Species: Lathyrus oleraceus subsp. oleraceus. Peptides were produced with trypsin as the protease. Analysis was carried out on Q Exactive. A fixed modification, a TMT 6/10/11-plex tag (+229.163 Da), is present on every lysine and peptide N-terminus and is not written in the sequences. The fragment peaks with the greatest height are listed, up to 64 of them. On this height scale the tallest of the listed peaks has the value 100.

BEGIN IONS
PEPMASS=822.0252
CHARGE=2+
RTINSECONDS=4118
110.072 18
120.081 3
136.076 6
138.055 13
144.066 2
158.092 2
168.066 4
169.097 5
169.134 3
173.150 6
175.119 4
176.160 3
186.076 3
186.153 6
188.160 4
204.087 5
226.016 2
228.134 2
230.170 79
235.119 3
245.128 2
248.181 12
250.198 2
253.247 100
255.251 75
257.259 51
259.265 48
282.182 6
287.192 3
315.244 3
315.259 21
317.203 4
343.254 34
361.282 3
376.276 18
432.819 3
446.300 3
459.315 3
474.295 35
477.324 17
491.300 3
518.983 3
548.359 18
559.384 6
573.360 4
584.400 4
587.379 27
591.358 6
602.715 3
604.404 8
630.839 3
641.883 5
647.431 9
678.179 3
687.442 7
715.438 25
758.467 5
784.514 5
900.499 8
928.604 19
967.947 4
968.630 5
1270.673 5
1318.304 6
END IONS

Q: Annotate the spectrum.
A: tag ion (230.170), b2 (474.295), b1 (343.254), b3 (587.379), b4 (715.438), a1 (315.259), y7 (928.604), y1 (376.276), y3 (548.359), y2 (477.324), y4 (647.431), a4 (687.442), a3 (559.384), int PAL (282.182), a2 (446.300), y2-H2O (459.315)

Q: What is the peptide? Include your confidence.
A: LMLQPALVATK
Assignment confidence: secure

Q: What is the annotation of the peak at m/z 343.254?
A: For m/z 343.254, the assignment is b1: the first residue (L), charge 1+.

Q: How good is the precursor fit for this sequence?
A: The calculated m/z comes out at 822.0201, for an error of +6.2 ppm.

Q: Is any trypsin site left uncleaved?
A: There are none.